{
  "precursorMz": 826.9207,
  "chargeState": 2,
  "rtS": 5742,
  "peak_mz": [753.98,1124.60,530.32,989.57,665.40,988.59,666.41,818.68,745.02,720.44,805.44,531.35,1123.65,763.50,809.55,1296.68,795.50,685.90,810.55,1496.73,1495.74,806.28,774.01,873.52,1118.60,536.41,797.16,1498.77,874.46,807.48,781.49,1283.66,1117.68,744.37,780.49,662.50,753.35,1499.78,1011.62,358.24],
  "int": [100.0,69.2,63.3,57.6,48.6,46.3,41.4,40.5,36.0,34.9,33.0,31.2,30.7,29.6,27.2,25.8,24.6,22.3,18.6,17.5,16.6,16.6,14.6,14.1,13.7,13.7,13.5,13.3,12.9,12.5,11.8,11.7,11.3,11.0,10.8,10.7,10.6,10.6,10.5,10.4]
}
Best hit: [TMT6plex]-QGDITEDETIRF
Conf.: 0.99
Other candidates: nothing close
Modified residues: a TMT 6/10/11-plex tag on the N-terminus | Elemental formula: C68[13C]4H114N17[15N]O26 | Theoretical neutral mass: 1651.8256 Da | Bond coverage: 6 of 11 | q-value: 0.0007 | Protein: Vacuolar protein-sorting-associated protein 36 (VPS36, Q86VN1) | Location: 206-217 | Protein's organism: Homo sapiens | Cleavage: one end was not made by the enzyme
Annotation: y(4) = 536.41, y(5) = 665.40, y(6) = 780.49, y(9) = 1123.65, b(1) = 358.24, b(3) = 530.32, b(5) = 744.37, b(6) = 873.52, b(7) = 988.59, b(8) = 1117.68, y(6)-NH3 = 763.50

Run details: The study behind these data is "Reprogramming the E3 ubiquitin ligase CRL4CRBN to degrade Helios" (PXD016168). Derived from Homo sapiens. Conditions of this sample: run type: fraction series; strain: Jurkat; material: cells; health: T-cell acute lymphoblastic leukemia cell line; time: 4 hours; tmt channels: vehicle (DMSO) x3, ALV1 1 µM, ALV2 1 µM; fraction: 14. Proteins were cut into peptides with trypsin. The peptide ions were fragmented by CID; the mass spectrometer was Orbitrap Fusion Lumos. Fragment tolerance: 0.5 m/z.